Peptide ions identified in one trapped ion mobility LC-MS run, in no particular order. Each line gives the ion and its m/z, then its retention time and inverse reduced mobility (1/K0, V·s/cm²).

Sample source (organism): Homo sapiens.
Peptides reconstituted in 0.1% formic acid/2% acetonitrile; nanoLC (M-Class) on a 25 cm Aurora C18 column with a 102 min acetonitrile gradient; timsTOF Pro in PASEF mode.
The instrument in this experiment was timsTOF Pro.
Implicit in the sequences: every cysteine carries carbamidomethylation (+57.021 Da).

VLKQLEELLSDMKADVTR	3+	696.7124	103.5	0.924
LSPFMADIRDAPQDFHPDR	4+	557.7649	83.2	0.847
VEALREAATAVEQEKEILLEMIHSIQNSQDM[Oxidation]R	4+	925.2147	113.3	1.088
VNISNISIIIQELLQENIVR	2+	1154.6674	118.8	1.277
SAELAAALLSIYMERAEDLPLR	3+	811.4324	112.4	1.034
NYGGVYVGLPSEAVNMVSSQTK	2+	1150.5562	96.3	1.230
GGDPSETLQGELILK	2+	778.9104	83.1	1.007
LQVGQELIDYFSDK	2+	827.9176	102.4	1.059
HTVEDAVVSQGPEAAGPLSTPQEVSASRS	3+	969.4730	73.0	1.033
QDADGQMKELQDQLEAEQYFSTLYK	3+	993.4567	101.3	1.018
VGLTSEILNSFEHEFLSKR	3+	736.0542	106.0	0.977
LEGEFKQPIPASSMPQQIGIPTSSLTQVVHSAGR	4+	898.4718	94.3	1.052
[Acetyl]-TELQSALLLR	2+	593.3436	99.6	0.947
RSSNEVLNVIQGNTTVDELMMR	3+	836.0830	96.9	0.927
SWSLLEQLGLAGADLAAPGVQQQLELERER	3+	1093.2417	111.1	1.110
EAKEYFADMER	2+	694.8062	51.2	0.954
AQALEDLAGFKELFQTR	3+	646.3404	99.8	0.902
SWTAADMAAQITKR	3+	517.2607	75.2	0.835
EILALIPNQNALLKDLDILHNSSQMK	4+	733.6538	108.2	0.953
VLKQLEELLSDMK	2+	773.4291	99.8	1.061
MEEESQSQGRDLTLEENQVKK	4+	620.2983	45.8	0.868
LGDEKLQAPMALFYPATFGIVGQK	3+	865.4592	107.1	0.955
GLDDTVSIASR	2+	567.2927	57.1	0.865
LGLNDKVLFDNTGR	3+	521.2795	72.8	0.798
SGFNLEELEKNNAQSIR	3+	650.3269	76.5	0.836
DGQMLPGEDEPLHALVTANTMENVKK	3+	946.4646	88.7	1.103
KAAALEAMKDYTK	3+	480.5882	43.4	0.808
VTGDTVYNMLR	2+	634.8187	73.8	0.924
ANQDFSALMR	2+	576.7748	65.0	0.870